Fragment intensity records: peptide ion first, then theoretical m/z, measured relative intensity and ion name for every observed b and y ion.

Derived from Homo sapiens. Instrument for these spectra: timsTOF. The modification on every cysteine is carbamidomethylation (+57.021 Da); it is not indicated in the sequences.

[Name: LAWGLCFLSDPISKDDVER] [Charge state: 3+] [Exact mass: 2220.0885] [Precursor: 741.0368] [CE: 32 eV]
m/z Int. Ion
424.709 0.39 y7 2+
428.229 1.00 b4
529.777 0.69 y9 2+
633.284 0.64 y5
687.349 0.59 y12 2+
760.883 0.66 y13 2+
761.379 0.36 y6
840.898 0.58 y14 2+
848.411 0.29 y7
848.412 0.67 b7
897.441 0.49 y15 2+
925.951 0.57 y16 2+
959.474 0.53 b17 2+
961.495 0.54 y8
1018.991 0.68 y17 2+
1054.510 0.41 y18 2+
1058.548 0.42 y9
1163.555 0.07 b10

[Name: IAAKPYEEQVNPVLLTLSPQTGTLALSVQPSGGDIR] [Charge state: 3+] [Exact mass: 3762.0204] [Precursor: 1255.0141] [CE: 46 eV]
m/z Int. Ion
701.358 0.61 y7
829.416 0.76 y8
833.464 1.00 b15 2+
942.495 0.52 y19 2+
984.046 0.67 b18 2+
1015.517 0.33 y10
1199.638 0.08 y12

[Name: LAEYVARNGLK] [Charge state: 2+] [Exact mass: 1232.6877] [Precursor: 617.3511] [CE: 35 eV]
m/z Int. Ion
260.197 0.32 y2
317.218 0.10 y3
477.234 0.90 b4
587.362 0.16 y5
658.399 0.11 y6
757.468 0.19 y7
917.484 0.27 b8
974.505 1.00 b9
1087.589 0.21 b10

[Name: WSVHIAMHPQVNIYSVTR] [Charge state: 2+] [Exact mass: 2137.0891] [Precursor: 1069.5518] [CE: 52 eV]
m/z Int. Ion
274.119 0.96 b2
510.246 0.59 b4
623.330 0.62 b5
694.367 1.00 b6
825.408 0.37 b7
962.466 0.48 b8
1176.637 0.39 y10
1313.696 0.08 y11
1444.737 0.19 y12